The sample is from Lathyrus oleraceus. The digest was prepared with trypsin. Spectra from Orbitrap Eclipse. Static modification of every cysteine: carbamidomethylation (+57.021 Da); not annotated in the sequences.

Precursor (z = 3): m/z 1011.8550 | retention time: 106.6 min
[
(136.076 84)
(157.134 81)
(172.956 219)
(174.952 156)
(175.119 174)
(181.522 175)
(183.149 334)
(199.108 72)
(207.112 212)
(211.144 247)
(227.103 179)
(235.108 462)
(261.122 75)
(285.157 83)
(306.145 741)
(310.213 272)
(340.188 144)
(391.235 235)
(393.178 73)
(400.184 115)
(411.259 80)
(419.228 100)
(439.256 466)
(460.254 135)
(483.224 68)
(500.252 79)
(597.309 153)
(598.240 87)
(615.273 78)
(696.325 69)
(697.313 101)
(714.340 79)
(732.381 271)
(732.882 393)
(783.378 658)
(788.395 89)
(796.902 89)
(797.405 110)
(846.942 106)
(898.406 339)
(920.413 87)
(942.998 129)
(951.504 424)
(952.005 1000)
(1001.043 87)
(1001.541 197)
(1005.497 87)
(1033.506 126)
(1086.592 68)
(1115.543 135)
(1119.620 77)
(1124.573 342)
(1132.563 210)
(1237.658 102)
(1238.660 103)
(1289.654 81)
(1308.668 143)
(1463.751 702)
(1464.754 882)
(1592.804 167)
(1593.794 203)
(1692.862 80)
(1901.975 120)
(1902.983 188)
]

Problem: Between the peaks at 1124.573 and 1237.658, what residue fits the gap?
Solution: A difference of 113.085 is observed; it matches leucine or isoleucine (L/I), residue mass 113.084.

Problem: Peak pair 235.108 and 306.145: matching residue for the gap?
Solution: The residue mass of alanine (A) is 71.037, which matches the gap of 71.037.

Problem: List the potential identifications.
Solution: YAAISQDNGLVPIVEPEILLDGEHGIDR
How sure: high

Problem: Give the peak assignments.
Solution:
y13 iso1: 1464.754
b3: 306.145
y13: 1463.751
y7: 783.378
internal PIVE: 439.256
b2: 235.108
y17^2: 951.504
y13^2 iso1: 732.882
y10: 1124.573
y8: 898.406
internal PI-28: 183.149
internal LVP: 310.213
y13^2: 732.381
internal PI: 211.144
a4: 391.235
a2: 207.112
b11: 1132.563
y14 iso1: 1593.794
y18^2 iso1: 1001.541
internal EP: 227.103
y1: 175.119
y14: 1592.804
y5: 597.309
internal PEI: 340.188
y4: 460.254
b11-17: 1115.543
y17-17^2: 942.998
b10: 1033.506
internal DNGL: 400.184
y14^2 iso1: 797.405
y11 iso1: 1238.660
y11: 1237.658
b4: 419.228
y14^2: 796.902
y14-17^2: 788.395
y18^2: 1001.043
b9: 920.413
a10: 1005.497
immonium Y: 136.076
internal NGL: 285.157
internal EP-28: 199.108

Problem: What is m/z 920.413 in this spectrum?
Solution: The signal at m/z 920.413 is annotated b9: the first 9 residues (YAAISQDNG), charge 1+.

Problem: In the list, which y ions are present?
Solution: y1, y4, y5, y7, y8, y10, y11, y13, y14, y17 and y18.

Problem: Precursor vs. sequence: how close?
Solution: Taking 1011.8558 as the calculated m/z, the error equals -0.8 ppm.

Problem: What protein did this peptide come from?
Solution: Fructose-bisphosphate aldolase 1, chloroplastic (Q01516, Pisum sativum), residues 169 to 196; the same sequence is also encoded elsewhere (other genes: 3).